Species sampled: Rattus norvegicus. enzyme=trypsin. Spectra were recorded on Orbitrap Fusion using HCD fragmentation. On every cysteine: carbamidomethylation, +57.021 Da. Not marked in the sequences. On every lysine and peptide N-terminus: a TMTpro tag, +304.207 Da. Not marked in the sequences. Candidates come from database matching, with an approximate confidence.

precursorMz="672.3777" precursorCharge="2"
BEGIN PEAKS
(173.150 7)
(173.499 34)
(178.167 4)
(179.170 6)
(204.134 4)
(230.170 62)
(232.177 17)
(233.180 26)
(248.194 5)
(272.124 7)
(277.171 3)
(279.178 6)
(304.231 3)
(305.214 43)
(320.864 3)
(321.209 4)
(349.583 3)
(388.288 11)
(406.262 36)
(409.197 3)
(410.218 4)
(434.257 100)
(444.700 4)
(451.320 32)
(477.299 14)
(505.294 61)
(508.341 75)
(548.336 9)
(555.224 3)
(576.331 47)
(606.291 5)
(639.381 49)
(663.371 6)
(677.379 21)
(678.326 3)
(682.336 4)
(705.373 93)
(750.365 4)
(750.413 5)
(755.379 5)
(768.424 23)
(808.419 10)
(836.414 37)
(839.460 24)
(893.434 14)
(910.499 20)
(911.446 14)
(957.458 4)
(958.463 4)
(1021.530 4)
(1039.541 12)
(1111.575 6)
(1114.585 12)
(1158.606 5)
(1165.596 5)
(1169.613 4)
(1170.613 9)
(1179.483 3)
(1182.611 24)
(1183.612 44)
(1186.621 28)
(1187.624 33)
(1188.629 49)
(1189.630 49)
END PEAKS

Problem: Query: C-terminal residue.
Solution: Lysine, i.e. K.

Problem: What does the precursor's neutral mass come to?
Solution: Neutral mass = 2 × (m/z − 1.00728) = 1342.741 Da.

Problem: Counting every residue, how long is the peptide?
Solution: Residues: 7.

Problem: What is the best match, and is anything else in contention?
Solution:
- EAAEMGK (confidence 99%)

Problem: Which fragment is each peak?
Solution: 272.124 int(AAE); 305.214 whole tag; 406.262 a1; 434.257 b1; 451.320 y1; 477.299 a2; 505.294 b2; 508.341 y2; 548.336 a3; 576.331 b3; 639.381 y3; 663.371 precursor-H2O++; 677.379 a4; 705.373 b4; 750.413 y4-H2O; 768.424 y4; 808.419 a5; 836.414 b5; 839.460 y5; 893.434 b6; 910.499 y6

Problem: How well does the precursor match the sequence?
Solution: Theoretical m/z 672.3779; mass error -0.2 ppm.